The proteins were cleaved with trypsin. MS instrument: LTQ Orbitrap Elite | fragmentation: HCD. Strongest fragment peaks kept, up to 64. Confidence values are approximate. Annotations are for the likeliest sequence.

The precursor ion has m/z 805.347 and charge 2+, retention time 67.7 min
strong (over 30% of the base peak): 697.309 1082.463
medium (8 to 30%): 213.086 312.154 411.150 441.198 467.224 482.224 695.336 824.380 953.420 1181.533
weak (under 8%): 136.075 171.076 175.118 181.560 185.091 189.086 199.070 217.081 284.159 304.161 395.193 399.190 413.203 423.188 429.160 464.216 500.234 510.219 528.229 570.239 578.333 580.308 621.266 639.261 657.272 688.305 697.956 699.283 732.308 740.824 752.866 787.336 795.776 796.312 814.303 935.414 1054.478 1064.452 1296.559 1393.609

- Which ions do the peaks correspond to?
  175.118 (y1 +R), 304.161 (y2 +E), 467.224 (y3 +Y), 580.308 (y4 +L), 695.336 (y5 +D), 824.380 (y6 +E), 953.420 (y7 +E), 1082.463 (y8 +E), 1181.533 (y9 +V), 1296.559 (y10 +D), 1393.609 (y11 +P), 697.309 (y11++), 740.824 (y12++ +S), 217.081 (b2 +ES), 429.160 (b4 +PD), 528.229 (b5 +V), 657.272 (b6 +E), 935.414 (y7-H2O), 1064.452 (y8-H2O), 688.305 (y11-H2O++), 732.308 (y12-NH3++), 199.070 (b2-H2O), 411.150 (b4-H2O), 510.219 (b5-H2O), 639.261 (b6-H2O), 189.086 (a2), 500.234 (a5), 185.091 (SP internal), 213.086 (PD internal), 312.154 (PDV internal), 441.198 (PDVE internal), 570.239 (PDVEE internal), 699.283 (PDVEEE internal), 136.075 (imm. Y)

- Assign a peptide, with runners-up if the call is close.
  {"ESPDVEEEDLYER": "99%"}